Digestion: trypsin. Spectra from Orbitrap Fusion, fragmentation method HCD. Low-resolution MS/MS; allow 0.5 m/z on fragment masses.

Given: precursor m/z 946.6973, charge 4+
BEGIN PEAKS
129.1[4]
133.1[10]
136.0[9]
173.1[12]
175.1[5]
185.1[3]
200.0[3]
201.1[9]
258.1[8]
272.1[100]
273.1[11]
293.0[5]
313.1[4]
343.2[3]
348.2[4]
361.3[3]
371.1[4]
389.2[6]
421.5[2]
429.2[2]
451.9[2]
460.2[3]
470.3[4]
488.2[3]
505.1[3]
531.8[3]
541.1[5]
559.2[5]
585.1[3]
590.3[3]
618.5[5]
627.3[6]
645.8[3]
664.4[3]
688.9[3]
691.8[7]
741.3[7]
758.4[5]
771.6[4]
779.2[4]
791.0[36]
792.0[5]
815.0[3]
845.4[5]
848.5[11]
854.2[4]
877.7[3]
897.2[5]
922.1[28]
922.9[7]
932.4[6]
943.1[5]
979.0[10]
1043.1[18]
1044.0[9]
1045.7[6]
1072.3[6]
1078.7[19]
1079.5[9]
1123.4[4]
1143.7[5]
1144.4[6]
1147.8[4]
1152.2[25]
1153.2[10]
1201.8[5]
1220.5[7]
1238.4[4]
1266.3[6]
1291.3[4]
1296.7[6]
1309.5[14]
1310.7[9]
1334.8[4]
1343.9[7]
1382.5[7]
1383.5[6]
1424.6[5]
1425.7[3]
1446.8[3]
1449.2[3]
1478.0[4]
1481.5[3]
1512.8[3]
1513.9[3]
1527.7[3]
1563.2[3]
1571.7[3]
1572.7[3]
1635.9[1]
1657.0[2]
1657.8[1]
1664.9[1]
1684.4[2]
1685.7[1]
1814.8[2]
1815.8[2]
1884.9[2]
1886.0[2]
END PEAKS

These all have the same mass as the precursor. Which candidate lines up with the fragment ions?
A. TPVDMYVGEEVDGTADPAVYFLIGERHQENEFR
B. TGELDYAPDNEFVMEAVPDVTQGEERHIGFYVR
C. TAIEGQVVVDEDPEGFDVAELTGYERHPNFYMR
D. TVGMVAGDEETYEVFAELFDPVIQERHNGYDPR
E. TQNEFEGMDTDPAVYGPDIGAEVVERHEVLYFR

D fits best.

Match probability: 99%
Peak labels:
- 272.1: y2
- 791.0: y13++
- 922.1: y15++
- 1152.2: y19++
- 1078.7: y18++
- 1043.1: y17++
- 173.1: a2
- 848.5: y14++
- 979.0: y16++
- 201.1: b2
- 136.0: immonium Y
- 258.1: b3
- 1382.5: b13
- 1266.3: y21++
- 389.2: b4
- 1383.5: b13 M+1
- 175.1: y1
- 1201.8: y20++
- 559.2: b6
- 470.3: b5-H2O
- 371.1: b4-H2O
- 488.2: b5
- 590.3: y5-NH3
- 1481.5: b14